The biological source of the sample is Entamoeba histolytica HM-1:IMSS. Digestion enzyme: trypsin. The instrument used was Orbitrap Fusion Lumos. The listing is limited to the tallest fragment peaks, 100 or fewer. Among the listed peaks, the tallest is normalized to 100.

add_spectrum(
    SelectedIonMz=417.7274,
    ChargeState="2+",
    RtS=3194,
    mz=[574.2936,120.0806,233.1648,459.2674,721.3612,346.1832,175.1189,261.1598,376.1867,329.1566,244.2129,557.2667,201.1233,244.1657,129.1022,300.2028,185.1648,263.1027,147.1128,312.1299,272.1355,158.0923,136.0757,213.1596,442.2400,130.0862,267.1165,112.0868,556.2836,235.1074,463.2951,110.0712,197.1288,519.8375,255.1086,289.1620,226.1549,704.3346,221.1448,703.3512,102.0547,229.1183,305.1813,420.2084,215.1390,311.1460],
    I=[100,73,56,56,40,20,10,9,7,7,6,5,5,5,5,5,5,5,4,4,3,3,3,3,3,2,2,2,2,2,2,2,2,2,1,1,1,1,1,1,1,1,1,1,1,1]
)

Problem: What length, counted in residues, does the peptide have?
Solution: 7 residues long.

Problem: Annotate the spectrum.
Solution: 112.0868 -> imm. R-NH3; 120.0806 -> imm. F; 158.0923 -> y1-NH3; 175.1189 -> y1; 201.1233 -> internal DI-CO; 229.1183 -> internal DI; 233.1648 -> a2; 235.1074 -> internal FD-CO; 261.1598 -> b2; 263.1027 -> internal FD; 272.1355 -> y2-NH3; 289.1620 -> y2; 329.1566 -> y3-NH3; 346.1832 -> y3; 376.1867 -> b3; 442.2400 -> y4-NH3; 459.2674 -> y4; 556.2836 -> y5-H2O; 557.2667 -> y5-NH3; 574.2936 -> y5; 703.3512 -> y6-H2O; 704.3346 -> y6-NH3; 721.3612 -> y6

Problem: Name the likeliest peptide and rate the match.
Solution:
1. LFDIGNR: very high

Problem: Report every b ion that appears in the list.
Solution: b2 and b3.

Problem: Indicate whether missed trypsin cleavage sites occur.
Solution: No site was missed.

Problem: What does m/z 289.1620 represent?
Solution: Assignment for m/z 289.1620: y2, i.e. the last 2 residues (NR), charge 1+.

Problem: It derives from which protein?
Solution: Ribosomal protein L10, putative (EHI_044810, C4LTA0), residues 33 to 39 (not unique: other genes encoding it, 1).